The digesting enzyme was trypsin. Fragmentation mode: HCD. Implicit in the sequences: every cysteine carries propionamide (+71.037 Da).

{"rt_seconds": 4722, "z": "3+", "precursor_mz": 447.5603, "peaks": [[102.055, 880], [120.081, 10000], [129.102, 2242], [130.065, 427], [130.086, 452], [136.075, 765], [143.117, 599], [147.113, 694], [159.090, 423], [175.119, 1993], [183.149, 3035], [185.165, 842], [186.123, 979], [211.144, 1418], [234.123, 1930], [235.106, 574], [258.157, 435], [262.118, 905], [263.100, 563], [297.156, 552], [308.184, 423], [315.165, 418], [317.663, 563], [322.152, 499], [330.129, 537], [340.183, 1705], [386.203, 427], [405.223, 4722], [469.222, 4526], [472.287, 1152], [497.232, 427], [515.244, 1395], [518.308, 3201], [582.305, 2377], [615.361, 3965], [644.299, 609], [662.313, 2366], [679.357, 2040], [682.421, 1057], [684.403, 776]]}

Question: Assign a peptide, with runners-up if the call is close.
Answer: GKEAEFPLFM[Oxidation]R
Probability correct: 99%

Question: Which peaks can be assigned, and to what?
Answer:
Imm-E	102.055
Imm-F	120.081
y1	175.119
int(PL-CO)	183.149
b2	186.123
int(PL)	211.144
y2-CH4SO	258.157
b3-H2O	297.156
y5-CH4SO++	308.184
b3	315.165
y2	322.152
int(EAE)	330.129
y5++	340.183
b4	386.203
y3-CH4SO	405.223
y3	469.222
b5-H2O	497.232
b5	515.244
y4-CH4SO	518.308
y4	582.305
y5-CH4SO	615.361
b6-H2O	644.299
b6	662.313
y5	679.357

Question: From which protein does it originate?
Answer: Glycerol-3-phosphate dehydrogenase [NAD(+)] (PANT1444_LOCUS14173, A0A7S0EXZ6, Phaeocystis antarctica), residues 340 to 350.